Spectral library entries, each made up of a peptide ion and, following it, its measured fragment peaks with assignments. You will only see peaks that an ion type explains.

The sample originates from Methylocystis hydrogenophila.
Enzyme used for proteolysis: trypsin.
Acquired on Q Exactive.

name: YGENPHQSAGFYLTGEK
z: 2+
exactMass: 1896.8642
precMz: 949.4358
peak_mz: [136.08, 147.11, 221.09, 235.12, 244.09, 258.14, 266.12, 276.15, 301.12, 333.18, 350.14, 363.18, 434.22, 464.18, 547.31, 561.23, 594.76, 669.33, 670.30, 676.29, 681.26, 698.29, 709.34, 710.37, 717.85, 774.88, 775.37, 809.32, 826.35, 830.89, 839.39, 857.44, 867.90, 913.38, 914.47, 940.44, 940.93, 966.40, 984.41, 985.50, 1041.44, 1072.53, 1183.56, 1188.50, 1200.59, 1337.64, 1351.58, 1434.70, 1464.66, 1548.69]
rel_int: [37, 30, 22, 43, 13, 15, 11, 15, 17, 80, 26, 14, 95, 46, 43, 12, 11, 47, 32, 13, 16, 36, 14, 31, 100, 18, 19, 16, 41, 15, 12, 15, 19, 20, 38, 18, 84, 12, 18, 32, 12, 97, 40, 31, 73, 29, 29, 68, 24, 10]
ion: ["imm(Y)", "y1", "b2", "internal PH", "internal EN", "y2-H2O", "internal HQ", "y2", "internal GEN", "y3", "b3", "internal PHQ", "y4", "b4", "y5", "b5", "b11^2", "y12^2", "a6", "b12^2", "b6-NH3", "b6", "y13-NH3^2", "y6", "y13^2", "y14^2", "y14^2 isotope", "b7-NH3", "b7", "y15-NH3^2", "y15^2", "y7", "y16^2", "b8", "y8", "precursor-H2O^2", "precursor-NH3^2", "b9-H2O", "b9", "y9", "b10", "y10", "y11-NH3", "b11", "y11", "y12", "b12", "y13", "b13", "b14-NH3"]
Certainty: 0.99

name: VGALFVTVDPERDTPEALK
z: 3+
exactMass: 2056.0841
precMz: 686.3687
peak_mz: [147.11, 157.10, 157.13, 173.13, 183.11, 185.13, 201.12, 219.15, 228.13, 233.17, 242.15, 247.14, 260.20, 261.16, 298.14, 313.22, 316.15, 331.23, 341.22, 389.22, 460.29, 488.29, 557.33, 578.30, 635.82, 658.38, 735.88, 785.41, 858.94, 915.49, 951.01, 979.51, 1155.60, 1270.63, 1470.74]
rel_int: [25, 53, 11, 12, 18, 5, 12, 14, 79, 12, 20, 9, 14, 11, 7, 27, 5, 13, 13, 12, 13, 11, 10, 74, 11, 13, 79, 87, 100, 26, 9, 26, 23, 10, 9]
ion: ["y1", "b2", "internal AL-CO", "internal VT-CO", "internal VT-H2O", "internal AL", "internal VT", "internal FV-CO", "b3", "internal LF-CO", "internal GAL", "internal FV", "y2", "internal LF", "internal PEA", "y3-H2O", "internal TVD", "y3", "b4", "internal GALF", "a5", "b5", "y5", "y10^2", "y11^2", "y6", "y13^2", "y14^2", "y15^2", "y16^2", "y17^2", "y18^2", "y10", "y11", "y13"]
Certainty: 0.99

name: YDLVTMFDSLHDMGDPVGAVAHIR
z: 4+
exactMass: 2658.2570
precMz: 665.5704
peak_mz: [183.11, 185.17, 197.13, 201.12, 205.10, 213.16, 228.13, 229.12, 233.09, 248.65, 251.10, 251.15, 253.09, 254.15, 279.10, 288.20, 314.21, 328.19, 362.22, 364.19, 392.18, 425.26, 445.25, 460.28, 463.25, 491.25, 496.30, 595.37, 706.40, 723.43, 737.87, 794.41, 822.50, 837.93, 895.44, 919.55, 959.97, 968.97, 1034.48, 1085.01, 1091.59, 1222.64, 1337.67]
rel_int: [4, 18, 5, 14, 26, 7, 2, 9, 22, 2, 19, 3, 2, 2, 58, 5, 4, 2, 9, 4, 35, 12, 7, 16, 6, 4, 28, 18, 3, 100, 10, 2, 13, 12, 19, 37, 4, 27, 6, 12, 7, 7, 7]
ion: ["internal VT-H2O", "internal LV-CO", "internal PV", "internal VT", "internal TM-CO", "internal LV", "internal VGA", "internal DL", "internal TM", "y4^2", "a2", "internal LH", "internal HD", "internal PVG", "b2", "y2", "internal LVT", "internal DLV", "y7^2", "a3", "b3", "y3", "internal LVTM", "y9^2", "a4", "b4", "y4", "y5", "y7-NH3", "y7", "y14^2", "y15^2", "y8", "y16^2", "y17^2", "y9", "y18-H2O^2", "y18^2", "y19^2", "y20^2", "y11", "y12", "y13"]
Certainty: 0.99

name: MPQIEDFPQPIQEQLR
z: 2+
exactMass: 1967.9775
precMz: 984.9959
peak_mz: [175.12, 198.12, 201.10, 214.15, 226.12, 229.10, 242.15, 288.20, 339.15, 357.16, 416.26, 442.25, 468.25, 470.24, 486.22, 545.30, 554.81, 571.29, 583.27, 599.29, 673.36, 696.30, 714.31, 730.34, 833.39, 843.37, 861.38, 866.48, 883.50, 919.47, 976.49, 994.54, 1011.56, 1086.49, 1091.58, 1108.61, 1255.68, 1370.71, 1481.73, 1499.75, 1612.83, 1723.87, 1740.89]
rel_int: [6, 2, 4, 3, 24, 4, 2, 3, 3, 29, 5, 9, 12, 12, 3, 7, 2, 2, 10, 7, 10, 3, 16, 6, 8, 2, 9, 2, 40, 6, 2, 2, 6, 4, 4, 100, 30, 22, 3, 32, 17, 3, 6]
ion: ["y1", "internal PQ-CO", "a2", "internal QI-CO", "internal PQ", "b2", "internal QI", "y2", "b3-H2O", "b3", "y3", "a4", "internal PQIE", "b4", "internal QIED", "y4", "y9^2", "a5", "internal PQIED", "b5", "y5", "b6-H2O", "b6", "internal PQIEDF", "a7", "b7-H2O", "b7", "y7-NH3", "y7", "y15^2", "precursor-NH3^2", "y8-NH3", "y8", "b9", "y9-NH3", "y9", "y10", "y11", "y12-H2O", "y12", "y13", "y14-NH3", "y14"]
Certainty: 0.99

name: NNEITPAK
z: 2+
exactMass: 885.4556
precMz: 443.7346
peak_mz: [70.07, 74.06, 84.05, 84.08, 86.10, 87.06, 102.06, 129.10, 130.09, 147.11, 169.10, 187.14, 200.14, 201.10, 212.07, 215.14, 216.10, 218.15, 229.09, 244.09, 297.19, 315.20, 341.11, 358.14, 398.24, 416.25, 435.22, 529.34, 640.37, 658.38, 755.39, 772.42]
rel_int: [16, 6, 7, 16, 56, 47, 11, 29, 10, 37, 8, 52, 3, 8, 34, 20, 5, 18, 33, 3, 6, 100, 15, 12, 5, 62, 6, 33, 11, 28, 7, 6]
ion: ["imm(P)", "imm(T)", "imm(E-H2O)", "imm(K-NH3)", "imm(L/I)", "a1", "imm(E)", "y1-H2O", "y1-NH3", "y1", "internal PA", "internal IT-CO", "y2-H2O", "a2", "b2-NH3", "internal IT", "internal NE-CO", "y2", "b2", "internal NE", "y3-H2O", "y3", "b3-NH3", "b3", "y4-H2O", "y4", "precursor-NH3^2", "y5", "y6-H2O", "y6", "y7-NH3", "y7"]
Certainty: 0.99

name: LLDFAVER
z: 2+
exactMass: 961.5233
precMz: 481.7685
peak_mz: [72.08, 86.10, 88.04, 120.08, 175.12, 199.18, 201.12, 227.18, 229.12, 235.11, 263.10, 287.14, 304.16, 334.14, 342.20, 376.19, 386.20, 403.23, 447.22, 474.27, 621.34, 718.35, 736.36, 849.45]
rel_int: [6, 100, 1, 11, 10, 61, 2, 14, 3, 2, 2, 3, 2, 4, 7, 1, 1, 6, 1, 13, 27, 1, 69, 15]
ion: ["imm(V)", "imm(L/I)", "imm(D)", "imm(F)", "y1", "a2", "internal LD-CO", "b2", "internal LD", "internal DF-CO", "internal DF", "y2-NH3", "y2", "internal DFA", "b3", "internal LDF", "y3-NH3", "y3", "internal LDFA", "y4", "y5", "y6-H2O", "y6", "y7"]
Certainty: 0.99